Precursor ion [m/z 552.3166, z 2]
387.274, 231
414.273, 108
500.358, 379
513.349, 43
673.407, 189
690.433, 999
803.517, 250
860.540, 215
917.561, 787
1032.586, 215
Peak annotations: y5 = 690.433, y8 = 917.561, y4 = 500.358, y6 = 803.517, y3 = 387.274, y9 = 1032.586, y7 = 860.540, y5-NH3 = 673.407
Best hit: ADGGLW(kyn)LLVR
Assignment confidence: fairly confident, 90%
Not ruled out: n/a
Elemental formula: C50H82N14O14; Monoisotopic mass: 1102.6135 Da; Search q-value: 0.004; Observed mass: 1102.619 Da

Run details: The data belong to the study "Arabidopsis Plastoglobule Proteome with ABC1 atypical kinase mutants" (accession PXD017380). The sample derives from Arabidopsis thaliana. Peptides were generated by digestion with trypsin. Spectra from Q Exactive.